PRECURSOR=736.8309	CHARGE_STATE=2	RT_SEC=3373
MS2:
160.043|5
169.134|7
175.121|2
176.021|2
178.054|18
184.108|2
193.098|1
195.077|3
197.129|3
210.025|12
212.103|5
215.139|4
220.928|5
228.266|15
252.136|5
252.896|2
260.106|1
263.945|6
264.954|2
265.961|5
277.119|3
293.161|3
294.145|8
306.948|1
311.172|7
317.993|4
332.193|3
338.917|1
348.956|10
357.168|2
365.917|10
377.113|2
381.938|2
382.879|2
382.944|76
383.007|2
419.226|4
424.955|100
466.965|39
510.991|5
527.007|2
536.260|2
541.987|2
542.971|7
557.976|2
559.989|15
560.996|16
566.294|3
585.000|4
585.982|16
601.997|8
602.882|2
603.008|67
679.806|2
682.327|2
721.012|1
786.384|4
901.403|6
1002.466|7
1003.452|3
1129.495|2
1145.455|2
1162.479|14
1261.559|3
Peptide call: NPVC[+57.0215]TD[+57.0215]YFSGQK (prob. 0.25)
Neutral mass: 1471.647 Da
Fragment annotation: 332.193: y3; 419.226: y4; 566.294: y5; 901.403: y7; 1162.479: y9; 1261.559: y10; 679.806: y11²⁺; 212.103: b2; 311.172: b3; 1145.455: y9-NH3; 195.077: b2-NH3; 293.161: b3-H2O; 294.145: b3-NH3; 184.108: a2

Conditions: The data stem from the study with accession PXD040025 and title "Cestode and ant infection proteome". This sample is of Temnothorax nylanderi origin. The digesting enzyme was trypsin. Mass spectrometer: Q Exactive HF. Fragmentation method: HCD.